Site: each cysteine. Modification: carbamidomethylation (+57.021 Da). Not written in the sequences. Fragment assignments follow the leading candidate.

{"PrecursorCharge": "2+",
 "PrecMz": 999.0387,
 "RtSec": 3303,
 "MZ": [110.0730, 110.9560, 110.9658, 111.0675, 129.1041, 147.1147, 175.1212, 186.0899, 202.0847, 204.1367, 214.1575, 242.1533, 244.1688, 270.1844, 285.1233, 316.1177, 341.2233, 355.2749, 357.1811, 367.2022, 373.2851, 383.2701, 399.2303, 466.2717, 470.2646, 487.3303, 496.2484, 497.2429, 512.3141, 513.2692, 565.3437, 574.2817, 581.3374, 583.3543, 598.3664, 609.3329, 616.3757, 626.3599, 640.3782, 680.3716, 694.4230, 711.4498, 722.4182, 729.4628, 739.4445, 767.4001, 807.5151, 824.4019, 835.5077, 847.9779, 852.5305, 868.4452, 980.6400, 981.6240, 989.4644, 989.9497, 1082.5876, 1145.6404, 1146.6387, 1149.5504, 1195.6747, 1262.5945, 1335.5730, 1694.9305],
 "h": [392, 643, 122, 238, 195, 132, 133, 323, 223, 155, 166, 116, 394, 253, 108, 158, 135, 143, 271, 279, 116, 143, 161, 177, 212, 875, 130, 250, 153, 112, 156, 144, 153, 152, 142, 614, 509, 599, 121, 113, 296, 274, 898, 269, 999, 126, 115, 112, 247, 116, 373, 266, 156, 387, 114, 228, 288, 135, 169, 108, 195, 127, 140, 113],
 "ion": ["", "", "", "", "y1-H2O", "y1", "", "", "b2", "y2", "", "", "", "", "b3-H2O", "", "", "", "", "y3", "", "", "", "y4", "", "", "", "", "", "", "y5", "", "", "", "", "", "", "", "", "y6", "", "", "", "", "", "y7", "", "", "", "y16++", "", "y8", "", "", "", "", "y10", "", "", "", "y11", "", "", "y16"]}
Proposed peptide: NSTPTTSLLTITSN(+0.98)VVYGK
Conf.: very high
Modifications: deamidation on N14 | Precursor mass error: +13.2 ppm | Neutral mass: 1996.063 Da | Order not fixed by the main ion series: N1-S2, P4-L8, T10-I11

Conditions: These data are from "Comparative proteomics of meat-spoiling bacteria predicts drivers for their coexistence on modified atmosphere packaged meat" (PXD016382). Sample conditions: material: bacterial cells; medium: meat simulation medium; time: exponential growth phase. Proteins were digested with trypsin. Acquisition details: instrument Q Exactive HF-X, fragmentation HCD.